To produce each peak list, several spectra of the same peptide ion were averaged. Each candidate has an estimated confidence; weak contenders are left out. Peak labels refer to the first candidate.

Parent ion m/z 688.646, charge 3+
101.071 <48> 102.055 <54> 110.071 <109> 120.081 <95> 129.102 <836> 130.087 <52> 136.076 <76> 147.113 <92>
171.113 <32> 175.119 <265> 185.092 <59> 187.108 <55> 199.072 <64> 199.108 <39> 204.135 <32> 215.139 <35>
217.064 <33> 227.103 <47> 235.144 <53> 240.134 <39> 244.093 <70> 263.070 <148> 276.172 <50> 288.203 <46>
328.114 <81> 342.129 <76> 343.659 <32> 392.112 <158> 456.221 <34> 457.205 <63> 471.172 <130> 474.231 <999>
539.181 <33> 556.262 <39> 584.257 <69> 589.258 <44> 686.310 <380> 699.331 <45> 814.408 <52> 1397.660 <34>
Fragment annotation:
y1 +R	175.119
y4 +PSD	474.231
y5 +D	589.258
y6 +P	686.310
y6++	343.659
y7 +K	814.408
y12	1397.660
y12++	699.331
b2 +M[+15.9949]D	263.070
b3 +E	392.112
b4 +F	539.181
y4-H2O	456.221
y4-NH3	457.205
b2-CH4SO	199.072
b3-CH4SO	328.114
internal-PS	185.092
internal-PE-CO	199.108
internal-PE	227.103
internal-FK	276.172
internal-PED	342.129
internal-PEDE	471.172
internal-PEDEL	584.257
immonium E	102.055
immonium F	120.081
Top hit: M[+15.9949]DEFKPEDELKPDPSDR
Conf.: 0.99
Alternatives: -
Mods: oxidation on M1; Bond coverage: 9 of 16; Protein's organism: Escherichia coli; Residues the ladder does not order: M1-D2, P6-L10, P14-D16

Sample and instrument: Species sampled: Escherichia coli. The method of fragmentation was HCD.